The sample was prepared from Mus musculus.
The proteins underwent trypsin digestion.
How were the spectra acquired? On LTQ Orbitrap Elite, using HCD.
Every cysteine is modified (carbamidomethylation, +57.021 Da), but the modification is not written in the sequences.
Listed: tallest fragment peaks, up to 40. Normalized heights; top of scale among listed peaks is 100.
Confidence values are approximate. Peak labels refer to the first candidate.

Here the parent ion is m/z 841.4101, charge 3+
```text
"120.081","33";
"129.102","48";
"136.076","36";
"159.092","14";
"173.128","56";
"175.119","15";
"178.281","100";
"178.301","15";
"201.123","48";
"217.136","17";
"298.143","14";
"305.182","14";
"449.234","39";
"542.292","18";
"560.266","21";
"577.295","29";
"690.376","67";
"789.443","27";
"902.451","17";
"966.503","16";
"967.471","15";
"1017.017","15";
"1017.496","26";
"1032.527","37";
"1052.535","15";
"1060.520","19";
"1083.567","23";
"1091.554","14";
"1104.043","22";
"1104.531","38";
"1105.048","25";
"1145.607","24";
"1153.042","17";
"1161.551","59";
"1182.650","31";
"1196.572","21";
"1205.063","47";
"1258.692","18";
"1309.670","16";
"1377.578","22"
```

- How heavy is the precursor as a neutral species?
  2521.208 Da, calculated as (m/z − 1.00728) × 3.

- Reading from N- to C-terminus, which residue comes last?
  Lysine (K).

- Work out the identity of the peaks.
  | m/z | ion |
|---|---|
| 120.081 | Imm-F |
| 129.102 | y1-H2O |
| 173.128 | a2 |
| 201.123 | b2 |
| 298.143 | b3-H2O |
| 305.182 | y3 |
| 449.234 | y5 |
| 560.266 | y6-NH3 |
| 577.295 | y6 |
| 690.376 | y7 |
| 789.443 | y8 |
| 1017.017 | y18++ |
| 1032.527 | y10 |
| 1060.520 | y19++ |
| 1104.043 | y20++ |
| 1145.607 | y11 |
| 1153.042 | y21-NH3++ |
| 1161.551 | y21++ |
| 1205.063 | y22++ |
| 1258.692 | y12 |
| 1377.578 | b12 |

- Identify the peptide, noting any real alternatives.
  LSDSSTEFMHEIIDQVLQGSTGK
Posterior probability: 99%
Alternative assignments: none

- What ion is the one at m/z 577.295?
  The peak at m/z 577.295 is assigned to y6, which represents the last 6 residues (QGSTGK), charge 1+.

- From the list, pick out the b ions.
  b2 and b12.

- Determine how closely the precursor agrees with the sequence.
  Computed m/z 841.4075, giving +3.1 ppm error.

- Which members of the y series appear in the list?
  y3, y5, y6, y7, y8, y10, y11, y12, y18, y19, y20, y21 and y22.